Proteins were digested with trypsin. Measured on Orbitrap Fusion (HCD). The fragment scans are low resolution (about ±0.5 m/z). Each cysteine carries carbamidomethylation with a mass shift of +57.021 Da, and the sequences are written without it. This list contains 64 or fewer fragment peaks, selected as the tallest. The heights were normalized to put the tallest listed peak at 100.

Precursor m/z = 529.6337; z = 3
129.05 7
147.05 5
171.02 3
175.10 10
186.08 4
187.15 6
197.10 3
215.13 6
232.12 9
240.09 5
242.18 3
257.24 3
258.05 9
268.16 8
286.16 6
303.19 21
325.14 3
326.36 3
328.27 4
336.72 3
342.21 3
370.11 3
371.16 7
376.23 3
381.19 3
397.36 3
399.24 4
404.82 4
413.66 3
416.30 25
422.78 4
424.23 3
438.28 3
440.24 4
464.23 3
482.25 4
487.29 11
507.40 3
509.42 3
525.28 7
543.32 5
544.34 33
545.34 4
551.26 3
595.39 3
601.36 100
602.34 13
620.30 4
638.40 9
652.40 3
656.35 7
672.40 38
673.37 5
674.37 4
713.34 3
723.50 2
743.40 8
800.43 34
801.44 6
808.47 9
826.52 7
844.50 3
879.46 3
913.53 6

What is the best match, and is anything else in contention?
SSTIATLLGAAGGALAGR, 0.99

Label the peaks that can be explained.
147.05: a2, 175.10: y1 or b2, 215.13: y2-NH3, 232.12: y2, 258.05: b3-H2O, 286.16: y3-NH3, 303.19: y3, 371.16: b4-H2O, 399.24: y4-NH3, 416.30: y4, 422.78: b9^2+, 487.29: y5, 543.32: b6-H2O, 544.34: y6, 545.34: y6 iso1, 601.36: y7, 602.34: y7 iso1, 672.40: y8, 673.37: y8 iso1, 743.40: y9, 800.43: y10, 801.44: y10 iso1, 826.52: b9-H2O, 844.50: b9, 913.53: y11